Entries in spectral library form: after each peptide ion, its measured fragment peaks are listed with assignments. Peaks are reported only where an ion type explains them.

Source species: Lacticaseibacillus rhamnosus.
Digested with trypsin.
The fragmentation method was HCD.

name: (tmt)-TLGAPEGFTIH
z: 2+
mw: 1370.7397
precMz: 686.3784
MZ: [156.077,572.361,110.071,1103.593,855.477,120.081,1002.546,798.456,269.161,1085.584,501.324,1216.678,444.302,544.366,331.218,230.170,974.551,284.124,370.208,1198.668,227.102,1075.600,288.134,1188.684,800.392,251.150,306.145,770.461,574.297,677.370,532.239,431.190,231.112,249.123,199.108,517.274,303.223]
height: [100,41,25,20,20,15,14,13,13,11,9,7,7,7,6,6,6,5,5,4,4,4,3,3,3,2,2,2,2,2,1,1,1,1,1,1,1]
label: ["y1","b4","H immonium","b9","b7","F immonium","b8","b6","y2","b9-H2O","b3","b10","b2","a4","b1","tag ion","a8","internal PEG","y3","b10-H2O","internal PE","a9","internal GFT-H2O","a10","y7","y2-H2O","internal GFT","a6","y5","p-H2O++","internal PEGFT","internal PEGF","internal FT-H2O","internal FT","internal PE-CO","y4","a1"]
How sure: 99%

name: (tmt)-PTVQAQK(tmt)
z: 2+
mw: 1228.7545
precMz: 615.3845
MZ: [230.170,703.432,655.398,575.372,376.276,527.338,802.499,428.272,504.334,606.378,854.493,726.434,499.343,903.549]
height: [100,32,27,27,22,21,15,15,14,14,13,12,10,8]
label: ["tag ion","y4","b4","y3","y1","b3","y5","b2","y2","p-H2O++","b6","b5","a3","y6"]
How sure: 99%

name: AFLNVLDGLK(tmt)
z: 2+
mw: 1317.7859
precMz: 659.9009
MZ: [774.492,546.382,376.276,191.118,219.113,230.170,873.560,332.196,120.081,545.308,489.359,446.238]
height: [100,62,51,45,35,23,23,19,18,17,16,15]
label: ["y5","y3","y1","a2","b2","tag ion","y6","b3","F immonium","b5","y2","b4"]
How sure: 99%

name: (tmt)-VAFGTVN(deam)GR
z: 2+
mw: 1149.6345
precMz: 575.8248
MZ: [232.140,230.170,919.512,347.167,329.238,175.119,705.414,301.242,822.404,804.479,400.274,330.139,547.339,158.092,604.305,604.364,751.369,446.239]
height: [100,31,29,20,18,17,14,12,11,8,8,8,6,5,4,4,4,3]
label: ["y2","tag ion","b7","y3","b1","y1","b5","a1","y8","b6","b2","y3-NH3","b3","y1-NH3","y6","b4","y7","y4"]
How sure: 99%

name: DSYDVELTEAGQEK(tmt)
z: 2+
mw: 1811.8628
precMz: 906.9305
MZ: [761.434,991.526,690.398,481.157,890.479,1233.658,1104.610,505.317,136.076,376.276,279.098,203.066,580.223,348.119,366.129,230.169,633.375,215.103,463.146,709.266,1215.640,344.145,552.232,187.108,175.071,562.213]
height: [100,92,84,64,58,50,41,38,37,37,21,21,20,20,18,15,15,14,12,11,9,9,9,8,7,6]
label: ["y5","y7","y4","b4","y6","y9","y8","y2","Y immonium","y1","internal YD","b2","b5","b3-H2O","b3","tag ion","y3","internal DV","b4-H2O","b6","y9-H2O","internal DVE","a5","internal DV-CO","a2","b5-H2O"]
How sure: 90%